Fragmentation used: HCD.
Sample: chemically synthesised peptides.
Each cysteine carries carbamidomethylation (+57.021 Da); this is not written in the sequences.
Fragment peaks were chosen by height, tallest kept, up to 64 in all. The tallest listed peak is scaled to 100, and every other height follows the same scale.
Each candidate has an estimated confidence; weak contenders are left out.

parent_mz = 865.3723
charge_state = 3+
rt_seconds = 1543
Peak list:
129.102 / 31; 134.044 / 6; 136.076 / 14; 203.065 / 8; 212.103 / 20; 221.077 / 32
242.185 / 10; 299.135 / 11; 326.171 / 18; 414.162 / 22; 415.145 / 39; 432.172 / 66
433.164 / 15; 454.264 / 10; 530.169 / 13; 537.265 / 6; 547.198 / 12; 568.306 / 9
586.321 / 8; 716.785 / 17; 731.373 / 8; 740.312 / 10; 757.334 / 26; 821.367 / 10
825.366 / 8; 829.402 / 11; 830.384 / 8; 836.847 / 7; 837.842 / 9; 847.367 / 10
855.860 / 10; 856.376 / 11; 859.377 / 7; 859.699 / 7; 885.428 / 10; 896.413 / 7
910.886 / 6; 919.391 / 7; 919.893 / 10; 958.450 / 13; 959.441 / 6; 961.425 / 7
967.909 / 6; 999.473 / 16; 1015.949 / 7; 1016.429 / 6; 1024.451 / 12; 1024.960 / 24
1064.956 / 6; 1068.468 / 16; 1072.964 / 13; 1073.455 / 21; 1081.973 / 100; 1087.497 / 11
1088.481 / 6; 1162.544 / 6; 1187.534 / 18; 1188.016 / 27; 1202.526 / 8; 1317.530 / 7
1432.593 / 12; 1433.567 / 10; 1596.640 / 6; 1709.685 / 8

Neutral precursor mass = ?
2593.095 Da, where the mass equals 3 times (m/z − 1.00728).

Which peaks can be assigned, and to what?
[(134.044, "y1 +D"), (221.077, "y2 +S"), (432.172, "y4 +PN"), (547.198, "y5 +D"), (757.334, "y7 +PL"), (885.428, "y8 +K"), (999.473, "y9 +N"), (1162.544, "y10 +Y"), (242.185, "b2 +LK"), (586.321, "b6"), (829.402, "b8 +NE"), (958.450, "b9 +E"), (1087.497, "b10 +E"), (1202.526, "b11 +D"), (1317.530, "b12 +D"), (1432.593, "b13 +D"), (716.785, "b13++"), (1709.685, "b15 +YN"), (919.391, "b16++ +K"), (967.909, "b17++ +P"), (1024.451, "b18++ +L"), (1081.973, "b19++ +D"), (1187.534, "b21++ +PN"), (203.065, "y2-H2O"), (414.162, "y4-H2O"), (415.145, "y4-NH3"), (530.169, "y5-NH3"), (740.312, "y7-NH3"), (568.306, "b6-H2O"), (910.886, "b16-NH3++"), (1015.949, "b18-NH3++"), (1072.964, "b19-H2O++"), (1073.455, "b19-NH3++"), (859.377, "parent-H2O+++"), (859.699, "parent-NH3+++"), (212.103, "internal PN"), (299.135, "internal PNS"), (326.171, "internal PLD"), (454.264, "internal KPLD"), (537.265, "internal PLDPN"), (136.076, "imm(Y)"), (919.893, "b16++ isotope"), (1024.960, "b18++ isotope")]

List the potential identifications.
* LKGASENEEEDDDYNKPLDPNSD (prob. 99%)

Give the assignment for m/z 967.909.
Ion b17++ is the peak at m/z 967.909: the first 17 residues (LKGASENEEEDDDYNKP), charge 2+.

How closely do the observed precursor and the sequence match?
Using the theoretical m/z of 865.3719, one obtains an error of +0.4 ppm.